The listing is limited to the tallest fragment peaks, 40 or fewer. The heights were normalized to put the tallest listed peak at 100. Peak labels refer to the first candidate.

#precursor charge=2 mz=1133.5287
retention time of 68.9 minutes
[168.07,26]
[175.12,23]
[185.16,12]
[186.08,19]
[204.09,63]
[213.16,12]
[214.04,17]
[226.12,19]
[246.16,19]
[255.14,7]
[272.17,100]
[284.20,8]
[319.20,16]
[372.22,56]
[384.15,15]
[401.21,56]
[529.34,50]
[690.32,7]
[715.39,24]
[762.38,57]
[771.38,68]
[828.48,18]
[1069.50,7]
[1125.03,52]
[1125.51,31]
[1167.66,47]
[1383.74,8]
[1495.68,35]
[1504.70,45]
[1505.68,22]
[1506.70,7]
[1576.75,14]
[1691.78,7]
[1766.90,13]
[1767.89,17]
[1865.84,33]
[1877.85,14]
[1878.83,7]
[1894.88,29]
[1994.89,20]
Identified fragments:
mz,ion
175.12,y_1 +R
272.17,y_2 +P
401.21,y_3 +E
762.38,y_6 +VFD
1495.68,y_13
1877.85,y_17
771.38,b_7
1865.84,b_17
1994.89,b_18 +E
255.14,y_2-NH3
Plausible peptides: {"RMTLGPDANGNYVDVFDEPR": "probable"}
Mods: none
Monoisotopic mass: 2265.0484 Da
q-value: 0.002
Taxon: Dreissena polymorpha
Measured neutral mass: 2265.043 Da
Order not shown by the fragments: R1-T3, L4-D7, A8-D14, V15-D17

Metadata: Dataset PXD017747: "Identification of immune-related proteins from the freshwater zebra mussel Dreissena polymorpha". Sampled organism(s): Dreissena polymorpha. The peptides come from proteins digested with trypsin. Tandem mass spectra were obtained on Q Exactive HF.